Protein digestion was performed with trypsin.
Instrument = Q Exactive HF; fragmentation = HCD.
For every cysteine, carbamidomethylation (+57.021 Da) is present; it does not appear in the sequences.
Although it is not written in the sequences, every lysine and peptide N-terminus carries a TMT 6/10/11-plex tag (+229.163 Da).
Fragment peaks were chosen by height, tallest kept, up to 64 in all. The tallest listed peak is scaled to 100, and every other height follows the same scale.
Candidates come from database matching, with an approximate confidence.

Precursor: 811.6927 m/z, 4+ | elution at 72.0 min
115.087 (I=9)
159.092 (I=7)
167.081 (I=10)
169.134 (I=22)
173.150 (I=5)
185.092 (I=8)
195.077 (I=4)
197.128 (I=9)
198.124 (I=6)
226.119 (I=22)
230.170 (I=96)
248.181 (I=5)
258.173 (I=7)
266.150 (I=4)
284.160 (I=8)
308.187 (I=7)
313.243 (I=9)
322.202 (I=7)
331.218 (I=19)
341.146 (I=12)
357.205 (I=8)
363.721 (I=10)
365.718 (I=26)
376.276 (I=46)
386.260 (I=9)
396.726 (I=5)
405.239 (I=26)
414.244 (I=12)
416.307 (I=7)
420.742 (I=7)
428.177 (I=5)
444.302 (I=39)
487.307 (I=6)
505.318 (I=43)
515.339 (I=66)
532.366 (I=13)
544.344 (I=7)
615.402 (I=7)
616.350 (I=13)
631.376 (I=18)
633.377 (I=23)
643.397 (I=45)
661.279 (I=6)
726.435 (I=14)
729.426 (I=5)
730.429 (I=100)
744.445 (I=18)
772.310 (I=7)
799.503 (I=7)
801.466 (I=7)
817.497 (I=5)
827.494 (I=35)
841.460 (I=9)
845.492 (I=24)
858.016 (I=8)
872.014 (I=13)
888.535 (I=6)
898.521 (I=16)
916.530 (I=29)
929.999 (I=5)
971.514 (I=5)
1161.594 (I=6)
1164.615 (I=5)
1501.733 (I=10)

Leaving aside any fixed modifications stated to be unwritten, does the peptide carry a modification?
No, none to report.

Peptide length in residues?
Residues: 23.

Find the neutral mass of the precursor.
3242.742 Da; that is (m/z − 1.00728) times 4.

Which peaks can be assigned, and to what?
159.092 is immonium W; 169.134 is int PV-CO; 197.128 is int PV; 198.124 is int PQ-CO; 226.119 is int PQ; 230.170 is tag ion; 266.150 is int PVS-H2O; 284.160 is int PVS; 308.187 is y3-H2O²⁺; 331.218 is b1; 341.146 is int PQD; 357.205 is y4-NH3²⁺; 365.718 is y4²⁺; 376.276 is y1; 416.307 is a2; 420.742 is y5-H2O²⁺; 428.177 is int PQDS; 444.302 is b2; 487.307 is y2-H2O; 505.318 is y2; 515.339 is b3; 544.344 is int WK; 615.402 is a4; 616.350 is y3-NH3; 631.376 is int SWK; 633.377 is y3; 643.397 is b4; 726.435 is b5-H2O; 730.429 is y4; 744.445 is b5; 817.497 is a6; 827.494 is int PVSWK; 841.460 is y5-NH3; 845.492 is b6; 872.014 is b12²⁺; 888.535 is a7; 898.521 is b7-H2O; 916.530 is b7; 929.999 is y12²⁺; 1161.594 is y8; 1164.615 is y16²⁺; 1501.733 is y11

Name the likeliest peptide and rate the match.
{"TIAQTTAPVSWKPQDSSEQPQEK": "99%"}

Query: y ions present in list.
y1, y2, y3, y4, y8, y11, y12 and y16.

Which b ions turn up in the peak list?
b1, b2, b3, b4, b5, b6, b7 and b12.

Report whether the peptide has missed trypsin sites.
No site was missed.